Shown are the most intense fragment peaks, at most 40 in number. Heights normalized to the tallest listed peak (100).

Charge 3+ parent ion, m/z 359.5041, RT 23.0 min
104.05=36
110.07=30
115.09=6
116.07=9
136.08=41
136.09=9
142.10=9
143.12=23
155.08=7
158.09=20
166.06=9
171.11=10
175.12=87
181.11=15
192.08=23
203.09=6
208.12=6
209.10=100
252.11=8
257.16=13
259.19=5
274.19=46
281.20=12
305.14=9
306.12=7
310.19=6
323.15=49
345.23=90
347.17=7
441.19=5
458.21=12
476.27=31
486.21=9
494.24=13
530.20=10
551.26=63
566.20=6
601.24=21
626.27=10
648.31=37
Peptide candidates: {"AHNYDMAVR": "confident, 99%"}
Modifications: none
Elemental formula: C45H69N15O14S
Matched intensity: 73%
Backbone bonds with an ion: 7 of 8
Protein: Ion-translocating oxidoreductase complex subunit C (rnfC, A0A0B7GX01)
Location: 399-407
Neutral mass: 1075.490 Da
Residues the ladder does not order: A1-H2
Assignments: {"104.05": "Imm-M", "110.07": "Imm-H", "136.08": "Imm-Y", "143.12": "AV-CO internal", "158.09": "y1-NH3", "171.11": "AV internal", "175.12": "y1", "181.11": "a2", "203.09": "MA internal", "209.10": "b2", "252.11": "HN internal", "257.16": "y2-NH3", "274.19": "y2", "305.14": "b3-H2O", "306.12": "b3-NH3", "323.15": "b3", "345.23": "y3", "458.21": "a4", "476.27": "y4", "486.21": "b4", "530.20": "HNYD internal", "601.24": "b5"}
Probably mixed in: APGFGDR (2+, m/z 360.18): y3 347.17, y4 494.24, y5 551.26, y6 648.31

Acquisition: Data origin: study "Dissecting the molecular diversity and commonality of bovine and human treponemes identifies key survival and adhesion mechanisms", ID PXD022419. Experimental condition: material: cell pellet. Digestion: trypsin. Spectra were acquired on Q Exactive.